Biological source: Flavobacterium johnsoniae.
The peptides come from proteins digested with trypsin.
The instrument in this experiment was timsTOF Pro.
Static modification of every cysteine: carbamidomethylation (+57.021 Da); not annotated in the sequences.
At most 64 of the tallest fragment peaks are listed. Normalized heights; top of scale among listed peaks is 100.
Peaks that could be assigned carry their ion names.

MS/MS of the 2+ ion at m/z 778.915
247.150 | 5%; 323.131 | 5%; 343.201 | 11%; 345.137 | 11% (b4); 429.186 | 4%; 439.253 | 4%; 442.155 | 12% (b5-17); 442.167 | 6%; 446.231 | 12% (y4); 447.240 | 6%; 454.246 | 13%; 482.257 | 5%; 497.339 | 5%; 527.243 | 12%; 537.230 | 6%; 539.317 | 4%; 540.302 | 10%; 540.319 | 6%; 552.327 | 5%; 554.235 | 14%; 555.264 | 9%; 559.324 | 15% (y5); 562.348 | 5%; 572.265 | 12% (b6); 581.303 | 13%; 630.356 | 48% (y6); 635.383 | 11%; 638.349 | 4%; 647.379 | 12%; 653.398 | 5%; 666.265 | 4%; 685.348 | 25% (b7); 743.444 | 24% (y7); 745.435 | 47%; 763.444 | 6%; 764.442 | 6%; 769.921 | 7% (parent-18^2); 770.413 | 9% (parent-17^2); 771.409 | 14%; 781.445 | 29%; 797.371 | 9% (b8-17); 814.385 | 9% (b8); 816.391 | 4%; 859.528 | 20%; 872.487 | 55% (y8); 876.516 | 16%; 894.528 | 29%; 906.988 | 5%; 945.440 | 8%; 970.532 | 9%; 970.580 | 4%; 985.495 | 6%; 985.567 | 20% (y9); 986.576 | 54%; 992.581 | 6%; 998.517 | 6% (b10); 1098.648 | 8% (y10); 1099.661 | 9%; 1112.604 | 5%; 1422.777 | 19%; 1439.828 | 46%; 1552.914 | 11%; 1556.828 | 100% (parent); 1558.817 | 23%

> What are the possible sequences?
1) TGEGNLLEIAIEAAR [almost certain, 99%]
Likely interfering peptide: LQTPVLEIPQNIQIVSAQTLK, charge 3, m/z 778.45; its peaks: 539.317 is b5, 781.445 is b7, 859.528 is y8, 894.528 is b8, 1439.828 is y13